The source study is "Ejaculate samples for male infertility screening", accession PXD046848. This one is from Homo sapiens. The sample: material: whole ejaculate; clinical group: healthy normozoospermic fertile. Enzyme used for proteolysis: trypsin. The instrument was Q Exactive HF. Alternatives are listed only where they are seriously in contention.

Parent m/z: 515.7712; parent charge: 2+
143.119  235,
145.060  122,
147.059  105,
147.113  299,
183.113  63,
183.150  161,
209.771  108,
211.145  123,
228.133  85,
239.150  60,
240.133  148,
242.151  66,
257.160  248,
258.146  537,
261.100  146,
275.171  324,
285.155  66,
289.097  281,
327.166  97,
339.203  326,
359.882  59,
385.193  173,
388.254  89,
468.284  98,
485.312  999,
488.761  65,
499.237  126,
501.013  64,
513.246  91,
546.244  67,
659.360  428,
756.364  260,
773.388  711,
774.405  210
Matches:
1. SGINC[Propionamide]PIQK	90%
Modified residues: propionamide on C5
Elemental formula: C43H75N13O14S
Calculated mass: 1029.5277 Da
Bonds covered: 7 of 8
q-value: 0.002
From protein: NPC intracellular cholesterol transporter 2 (NPC2, P61916)
Residues: 95-103
Taxon: Homo sapiens
Measured neutral mass: 1029.528 Da
Residues the ladder does not order: S1-G2
Explained peaks:
y1 +K: 147.113
y2 +Q: 275.171
y3 +I: 388.254
y4 +P: 485.312
y5 +C[Propionamide]: 659.360
y6 +N: 773.388
b2 +SG: 145.060
b3 +I: 258.146
b5 +NC[Propionamide]: 546.244
b7 +PI: 756.364
y2-H2O: 257.160
y4-NH3: 468.284
b3-H2O: 240.133
int(PI-CO): 183.150
int(PI): 211.145
int(IN): 228.133
int(IQ): 242.151
int(NC[Propionamide]-CO): 261.100
int(GIN): 285.155
int(NC[Propionamide]): 289.097
int(PIQ): 339.203
int(C[Propionamide]PI): 385.193
int(INC[Propionamide]P): 499.237
int(C[Propionamide]PIQ): 513.246